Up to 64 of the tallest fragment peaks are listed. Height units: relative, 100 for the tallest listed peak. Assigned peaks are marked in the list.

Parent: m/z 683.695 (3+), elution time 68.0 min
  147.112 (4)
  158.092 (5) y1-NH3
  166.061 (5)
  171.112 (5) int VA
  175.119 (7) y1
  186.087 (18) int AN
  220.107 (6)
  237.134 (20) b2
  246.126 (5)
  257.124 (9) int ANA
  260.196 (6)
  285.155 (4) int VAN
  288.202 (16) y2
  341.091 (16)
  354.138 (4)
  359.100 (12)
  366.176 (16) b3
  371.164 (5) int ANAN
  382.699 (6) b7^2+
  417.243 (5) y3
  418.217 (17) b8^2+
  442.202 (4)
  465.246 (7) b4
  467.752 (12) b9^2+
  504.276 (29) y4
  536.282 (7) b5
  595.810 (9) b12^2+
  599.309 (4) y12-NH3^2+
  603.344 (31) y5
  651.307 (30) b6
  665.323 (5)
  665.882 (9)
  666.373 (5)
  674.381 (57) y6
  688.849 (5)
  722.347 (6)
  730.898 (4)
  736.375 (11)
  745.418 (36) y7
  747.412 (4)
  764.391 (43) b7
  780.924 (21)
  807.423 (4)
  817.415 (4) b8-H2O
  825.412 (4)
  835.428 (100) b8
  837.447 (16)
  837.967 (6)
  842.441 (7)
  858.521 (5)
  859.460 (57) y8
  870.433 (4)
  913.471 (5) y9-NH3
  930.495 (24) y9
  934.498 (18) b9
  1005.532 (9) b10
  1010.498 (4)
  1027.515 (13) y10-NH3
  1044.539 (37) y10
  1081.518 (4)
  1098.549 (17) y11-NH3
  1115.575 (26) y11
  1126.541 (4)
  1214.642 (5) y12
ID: VHEVADIAVANANAAVSELR (prob. 99%)
Elemental formula: C87H145N27O30
Matched intensity: 79%
Backbone bonds with an ion: 18 of 19
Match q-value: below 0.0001
Residues the ladder does not order: V1-H2

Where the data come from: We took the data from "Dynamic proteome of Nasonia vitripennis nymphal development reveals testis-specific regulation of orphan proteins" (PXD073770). The material is from Nasonia vitripennis. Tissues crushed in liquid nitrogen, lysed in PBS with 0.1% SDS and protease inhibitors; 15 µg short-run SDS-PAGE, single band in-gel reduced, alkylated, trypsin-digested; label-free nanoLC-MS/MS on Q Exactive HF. The protease here was trypsin. The measurements were made on Q Exactive HF.